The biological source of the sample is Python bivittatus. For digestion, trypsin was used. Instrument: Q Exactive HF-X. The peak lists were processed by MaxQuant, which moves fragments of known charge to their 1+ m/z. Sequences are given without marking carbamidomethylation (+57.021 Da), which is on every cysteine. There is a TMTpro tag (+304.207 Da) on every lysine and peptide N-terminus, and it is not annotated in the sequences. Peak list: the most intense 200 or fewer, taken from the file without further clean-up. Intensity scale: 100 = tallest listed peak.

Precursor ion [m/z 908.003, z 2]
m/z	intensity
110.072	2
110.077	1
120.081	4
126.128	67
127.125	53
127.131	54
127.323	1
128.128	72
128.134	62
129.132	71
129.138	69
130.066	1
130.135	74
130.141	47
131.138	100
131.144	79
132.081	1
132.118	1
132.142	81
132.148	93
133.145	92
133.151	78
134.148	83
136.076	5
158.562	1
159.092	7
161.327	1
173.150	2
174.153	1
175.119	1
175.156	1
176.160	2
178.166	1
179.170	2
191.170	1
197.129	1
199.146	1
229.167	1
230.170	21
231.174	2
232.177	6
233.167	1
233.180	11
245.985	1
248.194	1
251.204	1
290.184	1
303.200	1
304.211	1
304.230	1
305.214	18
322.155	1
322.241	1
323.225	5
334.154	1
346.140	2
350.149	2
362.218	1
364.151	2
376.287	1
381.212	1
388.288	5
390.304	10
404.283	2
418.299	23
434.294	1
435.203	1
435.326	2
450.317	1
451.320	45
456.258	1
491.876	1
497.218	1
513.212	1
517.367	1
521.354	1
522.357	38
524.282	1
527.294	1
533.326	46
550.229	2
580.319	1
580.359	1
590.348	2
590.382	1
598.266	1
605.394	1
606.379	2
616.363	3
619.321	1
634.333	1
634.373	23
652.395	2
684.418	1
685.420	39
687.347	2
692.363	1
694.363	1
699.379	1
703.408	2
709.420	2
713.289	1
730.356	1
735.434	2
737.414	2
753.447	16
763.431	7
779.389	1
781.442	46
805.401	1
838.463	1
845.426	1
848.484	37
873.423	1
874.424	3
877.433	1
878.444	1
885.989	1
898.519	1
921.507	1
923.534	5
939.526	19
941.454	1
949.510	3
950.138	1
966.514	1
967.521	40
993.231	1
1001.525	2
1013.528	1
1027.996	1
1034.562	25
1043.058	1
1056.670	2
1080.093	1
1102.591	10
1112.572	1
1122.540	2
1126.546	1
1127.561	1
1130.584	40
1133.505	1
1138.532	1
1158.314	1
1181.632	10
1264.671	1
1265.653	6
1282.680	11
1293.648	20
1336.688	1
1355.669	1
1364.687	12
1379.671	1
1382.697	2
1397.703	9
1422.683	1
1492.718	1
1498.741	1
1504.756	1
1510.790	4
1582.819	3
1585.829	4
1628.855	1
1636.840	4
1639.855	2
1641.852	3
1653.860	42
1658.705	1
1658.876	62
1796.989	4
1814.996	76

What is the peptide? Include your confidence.
- LDTFWYYAK (secure, 99%)

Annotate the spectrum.
451.32  y1
522.36  y2
685.42  y3
848.48  y4
1034.56  y5
1181.63  y6
1282.68  y7
1397.70  y8
418.30  b1
533.33  b2
634.37  b3
781.44  b4
967.52  b5
1130.58  b6
1293.65  b7
1364.69  b8
434.29  y1-NH3
1264.67  y7-H2O
1265.65  y7-NH3
616.36  b3-H2O
763.43  b4-H2O
949.51  b5-H2O
1112.57  b6-H2O
390.30  a1
606.38  a3
753.45  a4
939.53  a5
1102.59  a6
1336.69  a8
1815.00  parent
322.16  WY-CO internal
334.15  FW internal
346.14  DTF-H2O internal
350.15  WY internal
364.15  DTF internal
435.20  TFW internal
497.22  FWY internal
513.21  WYY internal
550.23  DTFW internal
598.27  TFWY internal
120.08  Imm-F
136.08  Imm-Y
159.09  Imm-W
305.21  whole tag
126.13  reporter ion
127.13  reporter ion
127.13  reporter ion
128.13  reporter ion
128.13  reporter ion
129.13  reporter ion
129.14  reporter ion
130.14  reporter ion
130.14  reporter ion
131.14  reporter ion
131.14  reporter ion
132.14  reporter ion
132.15  reporter ion
133.15  reporter ion
133.15  reporter ion
134.15  reporter ion

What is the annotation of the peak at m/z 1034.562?
Peak at m/z 1034.562, assigned y5: the last 5 residues (WYYAK), charge 1+.

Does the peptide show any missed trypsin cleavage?
None present.

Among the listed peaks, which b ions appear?
b1, b2, b3, b4, b5, b6, b7 and b8.